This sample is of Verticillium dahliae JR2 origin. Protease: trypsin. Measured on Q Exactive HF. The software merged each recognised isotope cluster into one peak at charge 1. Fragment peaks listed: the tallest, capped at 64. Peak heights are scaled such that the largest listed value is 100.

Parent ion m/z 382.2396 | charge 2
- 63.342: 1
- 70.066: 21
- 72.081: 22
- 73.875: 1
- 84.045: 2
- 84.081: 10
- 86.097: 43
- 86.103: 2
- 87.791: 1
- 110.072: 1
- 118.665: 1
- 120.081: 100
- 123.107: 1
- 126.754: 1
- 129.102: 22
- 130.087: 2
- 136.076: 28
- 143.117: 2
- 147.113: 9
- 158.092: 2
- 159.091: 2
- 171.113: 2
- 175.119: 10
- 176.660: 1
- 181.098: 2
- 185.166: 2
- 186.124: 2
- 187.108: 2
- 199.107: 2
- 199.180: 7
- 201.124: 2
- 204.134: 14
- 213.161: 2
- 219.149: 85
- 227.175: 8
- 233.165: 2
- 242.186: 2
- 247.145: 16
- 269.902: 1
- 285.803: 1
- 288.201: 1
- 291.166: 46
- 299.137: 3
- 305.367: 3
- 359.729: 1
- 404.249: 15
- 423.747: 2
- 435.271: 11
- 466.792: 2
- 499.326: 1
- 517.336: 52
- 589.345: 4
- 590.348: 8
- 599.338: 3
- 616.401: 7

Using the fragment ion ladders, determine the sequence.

The precursor at m/z 382.2396, charge 2+, has a neutral mass of 762.465 Da.

From a start of water plus a proton (19.018), the y ions read from the C-terminal end:
y1 147.113: +128.095 = K
y2 204.134: +57.021 = G
y3 291.166: +87.032 = S
y4 404.249: +113.083 = L/I
y5 517.336: +113.087 = L/I
y6 616.401: +99.065 = V
Beyond the last y ion, up to the whole peptide (MH+): 147.07 = F

The matching sequence is FVLLSGK, which has a calculated mass of 762.464 Da. The ladders do not distinguish L from I.

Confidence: 0.99
Annotated peaks: 72.081 (imm V), 84.081 (imm K-NH3), 86.097 (imm L/I), 120.081 (imm F), 129.102 (y1-H2O), 130.087 (y1-NH3), 147.113 (y1), 185.166 (internal-VL-CO), 186.124 (y2-H2O), 187.108 (y2-NH3), 199.180 (internal-LL-CO), 201.124 (internal-LS), 204.134 (y2), 213.161 (internal-VL), 219.149 (a2), 227.175 (internal-LL), 247.145 (b2), 291.166 (y3), 404.249 (y4), 499.326 (y5-H2O), 517.336 (y5), 616.401 (y6)